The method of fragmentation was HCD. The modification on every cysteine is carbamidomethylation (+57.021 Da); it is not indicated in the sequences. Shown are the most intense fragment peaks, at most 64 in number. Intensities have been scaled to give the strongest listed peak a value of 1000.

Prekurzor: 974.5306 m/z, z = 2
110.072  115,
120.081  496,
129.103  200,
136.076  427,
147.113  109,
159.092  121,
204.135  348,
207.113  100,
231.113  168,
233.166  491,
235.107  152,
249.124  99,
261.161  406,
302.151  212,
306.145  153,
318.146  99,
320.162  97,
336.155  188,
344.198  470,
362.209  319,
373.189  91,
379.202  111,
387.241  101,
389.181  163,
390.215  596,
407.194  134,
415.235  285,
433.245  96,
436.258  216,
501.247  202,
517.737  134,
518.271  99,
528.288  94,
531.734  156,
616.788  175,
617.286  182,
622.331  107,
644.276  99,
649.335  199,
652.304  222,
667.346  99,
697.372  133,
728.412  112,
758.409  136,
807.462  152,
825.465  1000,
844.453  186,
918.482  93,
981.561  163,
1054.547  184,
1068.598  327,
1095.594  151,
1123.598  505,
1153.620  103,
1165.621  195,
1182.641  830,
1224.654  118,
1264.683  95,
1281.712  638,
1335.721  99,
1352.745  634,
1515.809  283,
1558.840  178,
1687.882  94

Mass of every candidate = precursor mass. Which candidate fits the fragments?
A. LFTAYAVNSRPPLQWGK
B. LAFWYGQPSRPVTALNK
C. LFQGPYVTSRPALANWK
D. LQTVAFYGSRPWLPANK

Answer: A

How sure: 99%
Identified fragments:
120.081: Imm-F
129.103: y1-H2O+
136.076: Imm-Y
147.113: y1+
159.092: Imm-W
204.135: y2+
207.113: internal AY-CO
231.113: internal FT-H2O
233.166: a2+
235.107: internal AY
249.124: internal FT
261.161: b2+
302.151: internal FTA-H2O
306.145: internal AYA
318.146: internal TAY-H2O
320.162: internal FTA
336.155: internal TAY
344.198: b3-H2O+
362.209: b3+
373.189: y3-NH3+
390.215: y3+
407.194: internal TAYA
415.235: b4-H2O+
433.245: b4+
436.258: internal PPLQ
501.247: y4-NH3+
518.271: y4+
649.335: b6-H2O+
667.346: b6+
728.412: y6+
758.409: y13++
825.465: y7+
844.453: y15++
981.561: y8+
1068.598: y9+
1095.594: a10+
1123.598: b10+
1165.621: y10-NH3+
1182.641: y10+
1264.683: y11-NH3+
1281.712: y11+
1335.721: y12-NH3+
1352.745: y12+
1515.809: y13+
1558.840: b14+
1687.882: y15+